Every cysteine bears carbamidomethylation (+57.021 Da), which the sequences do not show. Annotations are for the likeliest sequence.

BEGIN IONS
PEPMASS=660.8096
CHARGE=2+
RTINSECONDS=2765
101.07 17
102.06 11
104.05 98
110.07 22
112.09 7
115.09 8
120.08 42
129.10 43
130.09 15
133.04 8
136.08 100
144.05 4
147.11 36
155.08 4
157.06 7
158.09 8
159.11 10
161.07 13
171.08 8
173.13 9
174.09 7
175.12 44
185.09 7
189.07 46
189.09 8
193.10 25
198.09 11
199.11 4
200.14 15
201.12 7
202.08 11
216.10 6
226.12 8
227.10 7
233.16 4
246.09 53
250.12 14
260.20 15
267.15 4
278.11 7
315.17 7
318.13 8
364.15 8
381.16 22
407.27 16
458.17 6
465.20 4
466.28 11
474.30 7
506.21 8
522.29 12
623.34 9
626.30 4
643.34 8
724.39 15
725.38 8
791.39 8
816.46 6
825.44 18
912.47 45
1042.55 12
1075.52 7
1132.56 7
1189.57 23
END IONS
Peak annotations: 147.11 -> y1, 260.20 -> y2, 407.27 -> y3, 522.29 -> y4, 623.34 -> y5, 724.39 -> y6, 825.44 -> y7, 912.47 -> y8, 1075.52 -> y9, 1132.56 -> y10, 1189.57 -> y11, 189.07 -> b2, 246.09 -> b3, 129.10 -> y1-H2O, 130.09 -> y1-NH3, 161.07 -> a2, 171.08 -> internal ST-H2O, 189.09 -> internal ST, 278.11 -> internal GGY, 318.13 -> internal TTD, 364.15 -> internal TDF, 465.20 -> internal TTDF, 104.05 -> M immonium, 120.08 -> F immonium, 136.08 -> Y immonium
Match: MGGYSTTTDFIK, confident, 99%
Error: -1.6 ppm | Explained intensity: 62% | Cleavages seen: 11 of 11 | From protein: Isocitrate dehydrogenase [NAD] subunit beta, mitochondrial (IDH3B, O43837) | Position in protein: 363-374 | Measured neutral mass: 1319.605 Da

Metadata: The origin of the sample is Homo sapiens. Recorded for this sample: clinical group: rheumatoid arthritis; material: CD8+ T cells; treatment: tocilizumab; time: 4 months; method: LC-MS/MS Q Exactive. Peptide fragmentation: HCD.